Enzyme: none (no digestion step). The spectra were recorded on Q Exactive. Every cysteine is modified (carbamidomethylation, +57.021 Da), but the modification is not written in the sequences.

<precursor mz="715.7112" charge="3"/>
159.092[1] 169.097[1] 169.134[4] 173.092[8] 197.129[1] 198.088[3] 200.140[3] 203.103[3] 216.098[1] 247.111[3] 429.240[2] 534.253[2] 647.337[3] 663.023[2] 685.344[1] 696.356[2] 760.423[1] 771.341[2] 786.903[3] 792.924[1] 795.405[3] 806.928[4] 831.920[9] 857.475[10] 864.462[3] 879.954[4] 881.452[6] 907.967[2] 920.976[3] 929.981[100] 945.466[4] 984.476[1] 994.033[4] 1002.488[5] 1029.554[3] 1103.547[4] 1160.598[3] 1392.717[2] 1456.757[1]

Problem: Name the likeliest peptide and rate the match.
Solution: SAKPVSQMRMATPLLMRPM
P(correct): 0.99
Lower-ranked matches: none

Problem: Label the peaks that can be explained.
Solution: y16^2 (929.981), y7 (857.475), y14^2 (831.920), internal-AT (173.092), y15^2 (881.452), internal-PV-CO (169.134), y17^2 (994.033), y16-H2O^2 (920.976), internal-AK (200.140), y2 (247.111), y10 (1160.598), y5 (647.337), internal-SQ-H2O (198.088), y9 (1029.554), y7^2 (429.240), y17^3 (663.023), y4 (534.253), internal-PV (197.129), internal-SQ (216.098), y6 (760.423)